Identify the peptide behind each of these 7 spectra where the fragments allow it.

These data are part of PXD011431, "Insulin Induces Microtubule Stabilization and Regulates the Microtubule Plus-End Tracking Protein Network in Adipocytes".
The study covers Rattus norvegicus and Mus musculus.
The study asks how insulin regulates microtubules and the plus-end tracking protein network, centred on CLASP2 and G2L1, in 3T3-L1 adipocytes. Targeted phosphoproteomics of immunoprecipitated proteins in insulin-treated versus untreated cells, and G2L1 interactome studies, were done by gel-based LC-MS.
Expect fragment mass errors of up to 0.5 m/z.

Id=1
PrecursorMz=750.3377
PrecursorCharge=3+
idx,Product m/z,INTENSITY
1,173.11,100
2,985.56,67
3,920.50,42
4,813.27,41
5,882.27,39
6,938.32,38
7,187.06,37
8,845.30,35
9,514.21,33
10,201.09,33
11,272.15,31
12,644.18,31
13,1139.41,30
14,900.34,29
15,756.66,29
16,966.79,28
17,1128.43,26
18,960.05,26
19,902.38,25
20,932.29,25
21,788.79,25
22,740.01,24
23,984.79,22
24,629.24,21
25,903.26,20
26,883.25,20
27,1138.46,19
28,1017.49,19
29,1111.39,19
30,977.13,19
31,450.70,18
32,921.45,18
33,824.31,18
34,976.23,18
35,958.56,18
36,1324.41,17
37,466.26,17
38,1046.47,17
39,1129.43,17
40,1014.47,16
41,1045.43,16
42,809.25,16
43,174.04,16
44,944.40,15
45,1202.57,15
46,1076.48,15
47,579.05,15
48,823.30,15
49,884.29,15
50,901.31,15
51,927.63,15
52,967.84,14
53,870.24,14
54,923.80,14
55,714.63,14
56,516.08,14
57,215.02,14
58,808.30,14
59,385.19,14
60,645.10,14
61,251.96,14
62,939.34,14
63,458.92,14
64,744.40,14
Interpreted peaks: 272.15 [y2], 385.19 [y3], 514.21 [y4], 629.24 [y5], 1111.39 [y9], 788.79 [y13^2+], 845.30 [y14^2+], 201.09 [b2], 1138.46 [b10], 813.27 [y7-H3PO4], 900.34 [y8-H3PO4], 450.70 [y8-H3PO4^2+], 1128.43 [y10-H3PO4], 740.01 [y13-H3PO4^2+], 923.80 [b16-H2O^2+], 173.11 [a2], 901.31 [y8-H3PO4 M+1], 1129.43 [y10-H3PO4 M+1]
Plausible peptides: {"SLEETLHNVDLSS(+79.97)DDELPR": "85%", "SLEETLHNVDLS(+79.97)SDDELPR": "10%"}
Positional isomers that this scan does not fully resolve.
Calculated mass: 2247.9897 Da
Error: +0.7 ppm
Matched intensity: 35%
Neutral mass: 2247.991 Da
Stretches of unproven order: S1-L2, E3-T5, H7-D10, L11-D14, P18-R19

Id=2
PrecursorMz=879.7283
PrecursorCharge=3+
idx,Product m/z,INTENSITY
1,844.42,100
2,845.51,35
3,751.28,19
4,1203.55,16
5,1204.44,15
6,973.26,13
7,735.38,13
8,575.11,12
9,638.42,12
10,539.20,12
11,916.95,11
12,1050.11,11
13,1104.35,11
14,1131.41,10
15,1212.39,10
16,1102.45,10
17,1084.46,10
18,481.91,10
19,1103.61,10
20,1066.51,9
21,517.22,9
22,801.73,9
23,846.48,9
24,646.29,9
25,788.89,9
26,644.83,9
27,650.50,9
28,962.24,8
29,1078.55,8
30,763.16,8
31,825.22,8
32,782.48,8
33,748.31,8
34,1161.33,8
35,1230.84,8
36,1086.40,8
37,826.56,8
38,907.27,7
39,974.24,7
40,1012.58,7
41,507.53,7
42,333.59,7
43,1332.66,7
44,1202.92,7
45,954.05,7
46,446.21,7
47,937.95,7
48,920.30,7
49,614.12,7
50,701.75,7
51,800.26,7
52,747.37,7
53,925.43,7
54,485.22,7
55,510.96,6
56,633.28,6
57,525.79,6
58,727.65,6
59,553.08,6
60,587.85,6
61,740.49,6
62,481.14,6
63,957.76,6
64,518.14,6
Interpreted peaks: 446.21 [y4], 517.22 [y5], 646.29 [y6], 747.37 [y7], 844.42 [y8], 1102.45 [y10], 1203.55 [y11], 962.24 [b8], 481.91 [b8^2+], 539.20 [b9^2+], 751.28 [b7-H3PO4], 1131.41 [b10-NH3], 525.79 [b10-H3PO4^2+], 644.83 [b12-H2O^2+], 633.28 [b13-H3PO4^2+], 1084.46 [y21^2+ or y10-H2O], 845.51 [y8 M+1], 1204.44 [y11 M+1]
Plausible peptides: {"S(+79.97)NSTEHLLDAASGATEEPTEATLGR": "65%", "SNS(+79.97)TEHLLDAASGATEEPTEATLGR": "20%", "SNST(+79.97)EHLLDAASGATEEPTEATLGR": "10%"}
Positional isomers that this scan does not fully resolve.
Neutral mass: 2636.163 Da

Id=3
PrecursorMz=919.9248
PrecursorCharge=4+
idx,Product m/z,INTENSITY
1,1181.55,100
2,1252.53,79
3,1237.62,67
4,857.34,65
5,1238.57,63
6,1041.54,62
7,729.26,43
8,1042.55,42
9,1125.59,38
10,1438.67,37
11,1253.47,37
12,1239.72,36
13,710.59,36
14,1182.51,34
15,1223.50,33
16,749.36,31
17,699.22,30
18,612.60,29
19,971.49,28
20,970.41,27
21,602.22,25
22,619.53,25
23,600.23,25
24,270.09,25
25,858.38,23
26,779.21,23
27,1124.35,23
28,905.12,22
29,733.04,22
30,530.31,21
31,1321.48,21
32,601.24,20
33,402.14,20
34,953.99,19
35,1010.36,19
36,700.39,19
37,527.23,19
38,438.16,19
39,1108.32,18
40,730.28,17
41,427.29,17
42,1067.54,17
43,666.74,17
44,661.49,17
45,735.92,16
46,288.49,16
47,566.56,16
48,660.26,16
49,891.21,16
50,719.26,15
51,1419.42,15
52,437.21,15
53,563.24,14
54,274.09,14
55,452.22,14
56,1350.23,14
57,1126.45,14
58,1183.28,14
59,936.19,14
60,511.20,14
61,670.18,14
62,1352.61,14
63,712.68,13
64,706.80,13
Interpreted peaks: 274.09 [y2], 402.14 [y3], 530.31 [y4], 601.24 [y5], 729.26 [y6], 857.34 [y7], 970.41 [y8], 1041.54 [y9], 1237.62 [y11], 600.23 [b6], 699.22 [b7], 1108.32 [b11], 1223.50 [b12], 719.26 [b14^2+], 905.12 [b17^2+], 511.20 [b5-H2O], 1010.36 [b11-H3PO4], 563.24 [b12-H3PO4^2+], 1419.42 [b14-H2O], 670.18 [b14-H3PO4^2+], 619.53 [y11^2+ or b13-H3PO4^2+], 730.28 [y6 M+1], 858.38 [y7 M+1], 1042.55 [y9 M+1], 1238.57 [y11 M+1]
Plausible peptides: {"RGNNSAVGS(+79.97)NADLTIEEDEEEEPVALQQAQQVR": "80%", "RGNNS(+79.97)AVGSNADLTIEEDEEEEPVALQQAQQVR": "15%"}
Positional isomers that this scan does not fully resolve.
Neutral mass: 3675.670 Da

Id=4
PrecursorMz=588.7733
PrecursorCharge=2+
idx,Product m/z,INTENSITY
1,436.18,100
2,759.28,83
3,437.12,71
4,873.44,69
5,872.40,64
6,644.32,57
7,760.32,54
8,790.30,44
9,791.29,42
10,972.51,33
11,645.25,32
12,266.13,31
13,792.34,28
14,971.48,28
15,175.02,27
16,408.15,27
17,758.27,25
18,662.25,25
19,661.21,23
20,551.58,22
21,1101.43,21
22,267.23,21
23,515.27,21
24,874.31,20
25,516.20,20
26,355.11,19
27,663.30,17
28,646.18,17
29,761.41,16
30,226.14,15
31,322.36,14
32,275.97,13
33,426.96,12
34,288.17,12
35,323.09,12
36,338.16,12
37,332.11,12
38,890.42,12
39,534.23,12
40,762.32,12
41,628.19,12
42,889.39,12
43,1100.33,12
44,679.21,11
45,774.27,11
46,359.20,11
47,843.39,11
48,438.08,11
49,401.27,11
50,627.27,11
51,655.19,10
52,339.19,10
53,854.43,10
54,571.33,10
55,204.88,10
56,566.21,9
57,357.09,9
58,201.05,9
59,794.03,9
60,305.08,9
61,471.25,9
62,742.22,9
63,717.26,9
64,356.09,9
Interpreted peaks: 175.02 [y1], 288.17 [y2], 401.27 [y3], 516.20 [y4], 644.32 [y5], 759.28 [y6], 872.40 [y7], 305.08 [b2], 661.21 [b5], 889.39 [b7], 627.27 [y5-NH3], 854.43 [y7-H2O], 758.27 [b6-H2O]
Plausible peptides: {"HS(+79.97)LDQDLLR": "99%"}
Calculated mass: 1175.5336 Da
Error: -1.3 ppm
Matched intensity: 25%
Neutral mass: 1175.532 Da
Stretches of unproven order: H1-S2

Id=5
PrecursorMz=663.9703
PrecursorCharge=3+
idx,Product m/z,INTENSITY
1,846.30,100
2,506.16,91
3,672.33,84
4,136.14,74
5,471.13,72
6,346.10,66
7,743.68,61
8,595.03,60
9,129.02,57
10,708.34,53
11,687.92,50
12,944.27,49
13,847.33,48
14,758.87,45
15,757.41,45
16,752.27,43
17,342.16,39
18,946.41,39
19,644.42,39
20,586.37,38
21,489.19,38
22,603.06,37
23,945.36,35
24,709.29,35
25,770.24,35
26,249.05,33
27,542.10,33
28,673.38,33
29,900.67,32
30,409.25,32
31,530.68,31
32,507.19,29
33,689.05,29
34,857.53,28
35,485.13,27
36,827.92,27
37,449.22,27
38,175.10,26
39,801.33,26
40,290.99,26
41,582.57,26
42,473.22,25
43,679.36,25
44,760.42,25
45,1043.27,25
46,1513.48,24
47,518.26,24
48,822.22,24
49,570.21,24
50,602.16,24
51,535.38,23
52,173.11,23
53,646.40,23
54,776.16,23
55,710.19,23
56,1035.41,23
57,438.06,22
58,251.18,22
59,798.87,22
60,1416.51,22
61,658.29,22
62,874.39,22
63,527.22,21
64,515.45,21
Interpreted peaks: 175.10 [y1], 409.25 [y3], 506.16 [y4], 770.24 [y6], 944.27 [y8], 1043.27 [y9], 1416.51 [y12], 1513.48 [y13], 757.41 [y13^2+], 672.33 [y6-H3PO4], 346.10 [b3-H2O], 173.11 [a2], 449.22 [a4], 708.34 [y13-H3PO4^2+ or y12^2+], 846.30 [y15-H3PO4^2+ or y8-H3PO4], 658.29 [prec-H2O^3+], 136.14 [Imm-Y], 507.19 [y4 M+1], 945.36 [y8 M+1]
Plausible peptides: {"ISYIPDEEVSSPS(+79.97)PPHR": "99%"}
Calculated mass: 1988.8881 Da
Error: +0.5 ppm
Matched intensity: 37%
Neutral mass: 1988.889 Da
Stretches of unproven order: I1-I4, D6-E8, P12-S13, P15-H16

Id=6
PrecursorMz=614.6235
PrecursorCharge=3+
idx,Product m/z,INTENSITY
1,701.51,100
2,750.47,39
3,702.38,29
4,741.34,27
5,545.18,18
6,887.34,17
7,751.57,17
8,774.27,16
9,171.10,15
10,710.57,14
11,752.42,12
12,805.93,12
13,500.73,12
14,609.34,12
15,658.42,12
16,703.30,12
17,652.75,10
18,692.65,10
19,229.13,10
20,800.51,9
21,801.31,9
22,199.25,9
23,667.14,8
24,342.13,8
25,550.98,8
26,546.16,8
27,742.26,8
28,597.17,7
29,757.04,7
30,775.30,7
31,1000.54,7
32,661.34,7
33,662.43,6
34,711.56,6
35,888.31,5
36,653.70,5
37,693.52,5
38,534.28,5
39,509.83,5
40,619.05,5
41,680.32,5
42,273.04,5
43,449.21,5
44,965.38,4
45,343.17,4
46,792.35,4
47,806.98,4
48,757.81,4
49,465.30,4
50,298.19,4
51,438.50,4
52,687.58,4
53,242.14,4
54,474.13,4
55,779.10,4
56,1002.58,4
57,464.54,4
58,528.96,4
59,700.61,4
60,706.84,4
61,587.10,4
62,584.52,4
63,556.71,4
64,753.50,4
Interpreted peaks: none made
Plausible peptides: not identified
Neutral mass: 1840.849 Da

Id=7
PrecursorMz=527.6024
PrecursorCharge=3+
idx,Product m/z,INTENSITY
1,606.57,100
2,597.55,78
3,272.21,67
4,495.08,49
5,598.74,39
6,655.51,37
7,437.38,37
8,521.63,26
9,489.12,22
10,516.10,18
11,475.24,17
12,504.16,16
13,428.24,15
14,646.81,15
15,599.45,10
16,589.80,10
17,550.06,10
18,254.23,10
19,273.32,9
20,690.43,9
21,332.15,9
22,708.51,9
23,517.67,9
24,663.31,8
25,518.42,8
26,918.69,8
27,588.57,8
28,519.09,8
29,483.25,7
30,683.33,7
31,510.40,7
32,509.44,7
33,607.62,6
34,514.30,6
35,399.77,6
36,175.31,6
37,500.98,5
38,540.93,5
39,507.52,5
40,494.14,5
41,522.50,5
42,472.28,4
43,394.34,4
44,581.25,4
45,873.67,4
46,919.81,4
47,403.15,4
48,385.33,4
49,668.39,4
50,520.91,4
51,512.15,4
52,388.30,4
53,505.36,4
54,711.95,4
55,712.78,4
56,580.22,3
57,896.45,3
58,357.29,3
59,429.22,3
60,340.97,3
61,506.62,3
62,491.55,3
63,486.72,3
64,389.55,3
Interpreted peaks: 663.31 [y5], 332.15 [y5^2+], 711.95 [y12^2+], 475.24 [y12^3+], 385.33 [b4], 708.51 [b7], 918.69 [b9], 388.30 [y7-H3PO4^2+], 550.06 [y10-H3PO4^2+], 589.80 [y10-H2O^2+], 690.43 [b7-H2O], 254.23 [b3-H2O or y2-H2O], 272.21 [y2 or b3], 428.24 [y4-H3PO4 or y7-H2O^2+], 504.16 [y13^3+ or b5-H2O], 606.57 [b12-H3PO4^2+ or y11-H3PO4^2+], 655.51 [y11^2+ or b12^2+], 495.08 [prec-H3PO4^3+], 919.81 [b9 M+1]
Plausible peptides: {"ASLLHSVPLHSS(+79.97)PR": "90%", "ASLLHSVPLHS(+79.97)SPR": "5%"}
Positional isomers that this scan does not fully resolve.
Calculated mass: 1579.7872 Da
Error: -1.2 ppm
Matched intensity: 48%
Neutral mass: 1579.785 Da
Stretches of unproven order: A1-S2, H5-V7, P8-L9, H10-R14